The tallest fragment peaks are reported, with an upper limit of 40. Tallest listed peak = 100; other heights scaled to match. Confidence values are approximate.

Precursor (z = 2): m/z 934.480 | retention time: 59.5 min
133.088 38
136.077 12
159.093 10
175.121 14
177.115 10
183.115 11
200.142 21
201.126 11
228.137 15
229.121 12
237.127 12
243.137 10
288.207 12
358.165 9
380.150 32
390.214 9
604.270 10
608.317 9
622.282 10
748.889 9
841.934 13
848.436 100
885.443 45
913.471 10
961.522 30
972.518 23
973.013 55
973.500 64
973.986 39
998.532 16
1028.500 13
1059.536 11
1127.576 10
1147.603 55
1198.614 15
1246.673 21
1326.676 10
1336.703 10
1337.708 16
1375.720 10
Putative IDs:
1. TYDLEVWIPAQDVYR, likely
2. TYDLEVWIPAQETFR, long shot
Measured neutral mass: 1866.945 Da
What each peak is, taking the likeliest candidate: 175.12 y1, 848.44 y7, 961.52 y8, 1147.60 y9, 1246.67 y10, 1375.72 y11, 380.15 b3, 622.28 b5, 604.27 b5-H2O, 237.13 a2, 358.17 DLE internal, 136.08 immonium Y, 159.09 immonium W

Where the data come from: Conditions of this sample: material: bacterial cells; medium: meat simulation medium; time: exponential growth phase. Peptides were generated by digestion with trypsin. Acquisition: HCD on Q Exactive HF-X.